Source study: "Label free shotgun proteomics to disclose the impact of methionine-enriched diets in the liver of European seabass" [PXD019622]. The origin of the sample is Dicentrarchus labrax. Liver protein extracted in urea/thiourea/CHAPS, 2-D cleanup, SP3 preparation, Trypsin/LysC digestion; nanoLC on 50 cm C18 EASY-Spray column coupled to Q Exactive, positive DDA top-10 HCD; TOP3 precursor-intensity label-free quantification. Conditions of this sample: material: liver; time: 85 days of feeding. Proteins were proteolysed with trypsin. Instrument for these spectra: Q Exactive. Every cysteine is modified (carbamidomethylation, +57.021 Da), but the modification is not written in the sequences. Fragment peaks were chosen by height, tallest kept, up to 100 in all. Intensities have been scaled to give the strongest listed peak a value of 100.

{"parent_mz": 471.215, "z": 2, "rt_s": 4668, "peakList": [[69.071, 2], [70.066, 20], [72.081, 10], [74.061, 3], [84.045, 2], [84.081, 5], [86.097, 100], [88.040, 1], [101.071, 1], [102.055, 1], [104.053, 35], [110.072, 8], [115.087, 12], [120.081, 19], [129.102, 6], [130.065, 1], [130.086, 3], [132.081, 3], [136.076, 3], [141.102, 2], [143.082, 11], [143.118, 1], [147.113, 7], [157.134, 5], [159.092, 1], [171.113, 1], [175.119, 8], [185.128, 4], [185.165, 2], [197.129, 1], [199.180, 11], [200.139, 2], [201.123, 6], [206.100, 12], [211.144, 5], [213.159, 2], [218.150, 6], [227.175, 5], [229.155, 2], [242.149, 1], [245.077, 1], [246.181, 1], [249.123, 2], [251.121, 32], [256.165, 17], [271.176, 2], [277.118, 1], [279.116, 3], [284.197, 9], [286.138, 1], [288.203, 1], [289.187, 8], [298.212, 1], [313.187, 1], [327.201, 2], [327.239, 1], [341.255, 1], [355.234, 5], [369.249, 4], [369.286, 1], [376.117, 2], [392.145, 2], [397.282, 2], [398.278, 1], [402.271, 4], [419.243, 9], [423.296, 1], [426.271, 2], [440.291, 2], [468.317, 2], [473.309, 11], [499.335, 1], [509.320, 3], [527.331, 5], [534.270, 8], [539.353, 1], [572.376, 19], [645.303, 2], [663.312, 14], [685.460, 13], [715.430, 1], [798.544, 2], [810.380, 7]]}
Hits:
  MFEDMIR 99%
Molecular formula: C40H64N10O12S2
Calculated monoisotopic mass: 940.4147 Da
Matched intensity: 47%
Backbone bonds with an ion: 6 of 6
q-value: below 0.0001
Precursor neutral mass: 940.415 Da
Stretches of unproven order: none
Matched peaks: {"86.097": "imm. L/I", "104.053": "imm. M", "251.121": "a2", "120.081": "imm. F", "663.312": "y5", "419.243": "y3", "534.270": "y4", "175.119": "y1", "810.380": "y6", "279.116": "b2", "84.045": "imm. E-H2O", "249.123": "int FE-CO", "271.176": "y2-NH3", "376.117": "int EDM", "392.145": "int FED", "645.303": "y5-H2O", "277.118": "int FE", "102.055": "imm. E", "288.203": "y2", "88.040": "imm. D", "245.077": "int ED"}